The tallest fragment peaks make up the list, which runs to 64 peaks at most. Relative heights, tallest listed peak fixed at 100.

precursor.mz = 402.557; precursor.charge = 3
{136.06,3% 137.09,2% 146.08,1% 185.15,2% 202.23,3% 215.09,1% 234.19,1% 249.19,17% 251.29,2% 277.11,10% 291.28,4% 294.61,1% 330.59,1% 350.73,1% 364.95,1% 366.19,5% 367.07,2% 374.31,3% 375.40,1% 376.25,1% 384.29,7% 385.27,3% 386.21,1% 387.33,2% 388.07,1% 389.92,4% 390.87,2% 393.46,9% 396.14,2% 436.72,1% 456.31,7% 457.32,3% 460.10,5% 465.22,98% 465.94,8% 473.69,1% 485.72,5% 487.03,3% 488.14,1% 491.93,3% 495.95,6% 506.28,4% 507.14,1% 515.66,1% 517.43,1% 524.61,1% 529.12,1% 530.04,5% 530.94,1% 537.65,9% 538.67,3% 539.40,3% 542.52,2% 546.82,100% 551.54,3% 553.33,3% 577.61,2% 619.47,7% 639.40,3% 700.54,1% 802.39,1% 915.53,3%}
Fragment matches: 291.28 = y2 +K(+8.01)K(+8.01); 553.33 = y4 +FD; 465.22 = y8²⁺; 546.82 = y9²⁺ +Y; 277.11 = b2 +IY; 506.28 = b5 +GTA; 915.53 = b8 +FFD; 537.65 = y9-H2O²⁺; 249.19 = a2; 136.06 = immonium Y; 507.14 = b5 13C
Candidate: IYGTAFFDK(+8.01)K(+8.01)
Match probability: 99%
Modifications: a heavy SILAC label on K9 and a heavy SILAC label on K10 | Elemental formula: C46[13C]12H84N8[15N]4O15 | Calculated monoisotopic mass: 1204.6463 Da | Intensity explained: 65% | Bonds covered: 5 of 9 | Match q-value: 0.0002 | Organism: Staphylococcus aureus | Residues the ladder does not order: G3-A5, F7-D8

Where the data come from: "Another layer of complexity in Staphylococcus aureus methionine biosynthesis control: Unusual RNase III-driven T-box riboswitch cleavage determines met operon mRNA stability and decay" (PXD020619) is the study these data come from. The sample was taken from Staphylococcus aureus subsp. aureus str. Newman. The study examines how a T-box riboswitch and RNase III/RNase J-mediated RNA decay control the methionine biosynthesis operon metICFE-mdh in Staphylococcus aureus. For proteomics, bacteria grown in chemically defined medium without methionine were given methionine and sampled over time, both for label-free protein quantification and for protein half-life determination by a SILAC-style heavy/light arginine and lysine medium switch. Digested with trypsin. Ion dissociation was performed by CID. MS2 resolution: low (0.5 m/z tolerance).